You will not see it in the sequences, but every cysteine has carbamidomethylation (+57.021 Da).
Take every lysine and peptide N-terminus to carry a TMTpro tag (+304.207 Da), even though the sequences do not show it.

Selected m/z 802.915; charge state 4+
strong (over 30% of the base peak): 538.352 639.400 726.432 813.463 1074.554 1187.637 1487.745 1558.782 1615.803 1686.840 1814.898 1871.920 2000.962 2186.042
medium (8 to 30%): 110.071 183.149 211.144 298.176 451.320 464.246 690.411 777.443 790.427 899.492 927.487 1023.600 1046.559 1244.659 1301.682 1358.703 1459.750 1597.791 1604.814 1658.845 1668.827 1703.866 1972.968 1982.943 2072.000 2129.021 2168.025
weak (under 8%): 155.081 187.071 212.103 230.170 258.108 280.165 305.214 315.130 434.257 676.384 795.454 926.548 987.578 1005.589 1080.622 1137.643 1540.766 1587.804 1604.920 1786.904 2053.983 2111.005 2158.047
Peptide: ELENHFLGGGEAGAQGEAGGPLSSTSK (confidence 99%)
Formula: C125[13C]14H220N34[15N]4O48; Monoisotopic mass: 3207.6293 Da; Explained intensity: 96%; Order not shown by the fragments: L2-E3
Interpreted peaks: {"451.320": "y_1", "538.352": "y_2", "639.400": "y_3", "726.432": "y_4", "813.463": "y_5", "926.548": "y_6", "1023.600": "y_7", "1080.622": "y_8", "1137.643": "y_9", "434.257": "b_1", "676.384": "b_3", "790.427": "b_4", "927.487": "b_5", "464.246": "b_5 2+", "1074.554": "b_6", "1187.637": "b_7", "1244.659": "b_8", "1301.682": "b_9", "1358.703": "b_10", "1487.745": "b_11", "1558.782": "b_12", "1615.803": "b_13", "1686.840": "b_14", "1814.898": "b_15", "1871.920": "b_16", "2000.962": "b_17", "2072.000": "b_18", "2129.021": "b_19", "2186.042": "b_20", "795.454": "y_5-H2O", "1005.589": "y_7-H2O", "1540.766": "b_12-H2O", "1597.791": "b_13-H2O", "1668.827": "b_14-H2O", "1982.943": "b_17-H2O", "2053.983": "b_18-H2O", "2111.005": "b_19-H2O", "2168.025": "b_20-H2O", "899.492": "a_5", "1046.559": "a_6", "1459.750": "a_11", "1587.804": "a_13", "1658.845": "a_14", "1786.904": "a_15", "1972.968": "a_17", "2158.047": "a_20", "1604.814": "parent 2+", "155.081": "int. GP", "183.149": "int. PL-CO", "187.071": "int. GE", "211.144": "int. PL", "212.103": "int. GGP", "258.108": "int. GEA", "280.165": "int. PLS-H2O", "298.176": "int. PLS", "315.130": "int. QGE", "110.071": "H immonium", "305.214": "cleaved tag"}

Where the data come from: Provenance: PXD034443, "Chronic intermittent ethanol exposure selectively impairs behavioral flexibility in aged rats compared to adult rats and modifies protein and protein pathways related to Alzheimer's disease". Sample source (organism): Rattus norvegicus. Digestion: trypsin. Spectra were acquired on Q Exactive HF.